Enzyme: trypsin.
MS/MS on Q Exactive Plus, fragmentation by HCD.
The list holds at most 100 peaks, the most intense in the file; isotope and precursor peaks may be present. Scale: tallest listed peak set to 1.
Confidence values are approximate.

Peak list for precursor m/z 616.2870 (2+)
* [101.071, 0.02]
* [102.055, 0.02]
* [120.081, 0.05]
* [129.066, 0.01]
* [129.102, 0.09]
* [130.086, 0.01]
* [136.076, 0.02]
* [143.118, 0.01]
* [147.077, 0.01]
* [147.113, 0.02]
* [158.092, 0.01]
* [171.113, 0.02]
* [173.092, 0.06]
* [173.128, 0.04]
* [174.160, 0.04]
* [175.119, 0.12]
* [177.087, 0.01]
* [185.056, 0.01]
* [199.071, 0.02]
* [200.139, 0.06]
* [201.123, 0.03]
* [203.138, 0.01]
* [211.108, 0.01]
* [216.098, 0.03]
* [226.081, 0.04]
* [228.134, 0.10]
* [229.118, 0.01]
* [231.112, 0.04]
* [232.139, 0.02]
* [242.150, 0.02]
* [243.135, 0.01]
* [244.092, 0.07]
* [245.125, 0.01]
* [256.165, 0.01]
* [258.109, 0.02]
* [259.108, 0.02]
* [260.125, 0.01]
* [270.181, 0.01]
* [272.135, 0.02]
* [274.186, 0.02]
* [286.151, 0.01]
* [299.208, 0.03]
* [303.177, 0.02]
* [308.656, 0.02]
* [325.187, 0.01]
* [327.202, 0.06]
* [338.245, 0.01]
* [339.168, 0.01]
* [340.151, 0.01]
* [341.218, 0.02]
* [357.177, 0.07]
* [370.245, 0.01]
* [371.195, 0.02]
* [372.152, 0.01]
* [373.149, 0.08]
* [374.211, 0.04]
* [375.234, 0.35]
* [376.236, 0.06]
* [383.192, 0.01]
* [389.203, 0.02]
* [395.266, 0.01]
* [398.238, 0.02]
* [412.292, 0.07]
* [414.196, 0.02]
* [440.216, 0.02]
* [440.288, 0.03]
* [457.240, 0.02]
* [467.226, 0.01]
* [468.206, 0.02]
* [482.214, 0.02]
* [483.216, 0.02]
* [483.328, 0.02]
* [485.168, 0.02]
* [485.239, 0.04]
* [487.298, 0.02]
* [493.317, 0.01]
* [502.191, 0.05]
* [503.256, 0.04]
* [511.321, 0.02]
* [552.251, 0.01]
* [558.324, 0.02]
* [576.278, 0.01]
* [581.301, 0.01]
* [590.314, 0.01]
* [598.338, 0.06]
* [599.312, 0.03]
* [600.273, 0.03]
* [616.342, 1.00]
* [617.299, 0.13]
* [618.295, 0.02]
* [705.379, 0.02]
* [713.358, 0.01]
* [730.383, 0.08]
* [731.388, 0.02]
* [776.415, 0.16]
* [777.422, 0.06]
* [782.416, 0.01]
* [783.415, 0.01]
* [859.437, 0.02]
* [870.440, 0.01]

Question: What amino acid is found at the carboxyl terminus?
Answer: Arginine, R.

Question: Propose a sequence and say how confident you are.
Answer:
1. [Gln->pyro-Glu]-QFNELNEAQR | almost certain, 99%

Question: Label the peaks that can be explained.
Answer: 175.119 [y1]; 303.177 [y2]; 374.211 [y3]; 503.256 [y4]; 730.383 [y6]; 259.108 [b2]; 373.149 [b3]; 502.191 [b4]; 158.092 [y1-17]; 286.151 [y2-17]; 485.239 [y4-18]; 600.273 [y5-17]; 713.358 [y6-17]; 357.177 [y6-17^2+]; 552.251 [y9-17^2+]; 485.168 [b4-17]; 231.112 [a2]; 101.071 [imm Q]; 102.055 [imm E]; 120.081 [imm F]; 731.388 [y6 isotope]

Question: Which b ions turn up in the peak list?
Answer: b2, b3 and b4.

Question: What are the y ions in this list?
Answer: y1, y2, y3, y4 and y6.